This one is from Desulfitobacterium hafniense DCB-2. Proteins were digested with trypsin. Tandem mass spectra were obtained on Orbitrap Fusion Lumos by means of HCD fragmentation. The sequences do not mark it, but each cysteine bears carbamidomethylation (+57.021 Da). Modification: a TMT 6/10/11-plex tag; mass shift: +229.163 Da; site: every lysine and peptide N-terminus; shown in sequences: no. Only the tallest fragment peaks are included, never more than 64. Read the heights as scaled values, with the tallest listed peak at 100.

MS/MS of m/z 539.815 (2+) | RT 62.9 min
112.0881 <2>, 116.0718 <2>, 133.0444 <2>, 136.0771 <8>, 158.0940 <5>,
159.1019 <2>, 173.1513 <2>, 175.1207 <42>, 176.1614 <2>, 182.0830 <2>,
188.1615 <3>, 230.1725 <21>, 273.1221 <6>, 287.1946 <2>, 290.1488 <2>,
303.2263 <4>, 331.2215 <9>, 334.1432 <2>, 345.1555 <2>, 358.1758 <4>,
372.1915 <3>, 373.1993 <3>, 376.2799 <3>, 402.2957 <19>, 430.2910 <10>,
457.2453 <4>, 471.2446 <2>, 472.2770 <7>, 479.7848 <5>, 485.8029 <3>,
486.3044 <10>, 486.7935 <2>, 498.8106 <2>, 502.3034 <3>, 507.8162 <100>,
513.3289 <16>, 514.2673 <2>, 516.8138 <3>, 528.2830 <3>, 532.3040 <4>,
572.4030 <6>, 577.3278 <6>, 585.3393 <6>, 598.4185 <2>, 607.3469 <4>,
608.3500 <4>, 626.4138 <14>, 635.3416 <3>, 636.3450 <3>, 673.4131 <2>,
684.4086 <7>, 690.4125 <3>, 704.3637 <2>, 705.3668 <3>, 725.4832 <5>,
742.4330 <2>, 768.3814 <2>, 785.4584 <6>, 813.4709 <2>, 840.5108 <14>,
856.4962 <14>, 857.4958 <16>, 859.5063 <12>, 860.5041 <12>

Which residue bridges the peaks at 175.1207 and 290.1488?
It works out to 115.0281, which fits aspartate (D) (residue mass 115.0269).

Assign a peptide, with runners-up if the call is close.
TVM(ox)IVDR (99%)

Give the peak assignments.
imm R-NH3 112.0881
y1-NH3 158.0940
y1 175.1207
whole tag 230.1725
y2-NH3 273.1221
y2 290.1488
a1 303.2263
b1 331.2215
y3-NH3 372.1915
a2 402.2957
b2 430.2910
y4 502.3034
prec-CH4SO^2+ 507.8162
b3-CH4SO 513.3289
b3 577.3278
y5-CH4SO 585.3393
b4-CH4SO 626.4138
y6-CH4SO 684.4086
b4 690.4125
b5-CH4SO 725.4832
b6-CH4SO 840.5108

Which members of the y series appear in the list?
y1, y2 and y4.